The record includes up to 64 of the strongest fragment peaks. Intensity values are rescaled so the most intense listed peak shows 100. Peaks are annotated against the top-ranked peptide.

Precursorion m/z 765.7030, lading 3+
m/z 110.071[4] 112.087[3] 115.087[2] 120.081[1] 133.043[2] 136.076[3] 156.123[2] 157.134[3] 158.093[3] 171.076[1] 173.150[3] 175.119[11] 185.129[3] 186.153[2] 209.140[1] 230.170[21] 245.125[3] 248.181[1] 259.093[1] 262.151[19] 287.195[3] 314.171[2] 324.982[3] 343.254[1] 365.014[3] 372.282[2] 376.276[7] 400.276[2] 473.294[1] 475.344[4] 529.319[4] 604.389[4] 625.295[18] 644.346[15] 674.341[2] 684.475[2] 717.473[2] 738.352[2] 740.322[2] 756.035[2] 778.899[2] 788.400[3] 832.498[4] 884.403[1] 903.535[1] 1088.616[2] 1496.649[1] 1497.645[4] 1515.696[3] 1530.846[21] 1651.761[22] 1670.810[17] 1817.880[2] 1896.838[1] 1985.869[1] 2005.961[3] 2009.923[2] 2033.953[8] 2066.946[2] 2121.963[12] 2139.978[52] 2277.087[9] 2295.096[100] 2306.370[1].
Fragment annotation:
imm(R-NH3) 112.087
imm(F) 120.081
imm(C(cam)) 133.043
imm(Y) 136.076
y1-NH3+ 158.093
y1+ 175.119
tag ion 230.170
y2-NH3+ 245.125
y2+ 262.151
b1+ 287.195
a2+ 372.282
b2+ 400.276
b3+ 529.319
y5+ 625.295
b4+ 644.346
y9++ 674.341
y6+ 740.322
b6+ 788.400
y12+ 1651.761
b11+ 1670.810
b12+ 1817.880
a14+ 2005.961
b14+ 2033.953
parent+ 2295.096
Peptide matches:
#1 [+229.1629]-GLEDGSC[+57.0215]SYK[+229.1629]DFSESR, probability 99%
PTMs: a TMT 6/10/11-plex tag on the N-terminus, carbamidomethylation on C7 and a TMT 6/10/11-plex tag on K10; Explained intensity: 61%; Cleavages seen: 11 of 15; Protein match: Heterogeneous nuclear ribonucleoprotein L (HNRNPL, P14866); Neutral mass: 2294.087 Da; Cleavage: one end was not made by the enzyme

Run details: Source species: Homo sapiens. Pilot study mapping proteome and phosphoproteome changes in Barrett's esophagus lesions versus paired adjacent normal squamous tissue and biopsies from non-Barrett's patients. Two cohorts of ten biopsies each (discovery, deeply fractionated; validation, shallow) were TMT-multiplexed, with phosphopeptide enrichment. Proteins were proteolysed with trypsin. The instrument used was Q Exactive HF-X. Multiply charged fragments may be listed at their singly charged m/z, since the data were charge-deconvoluted.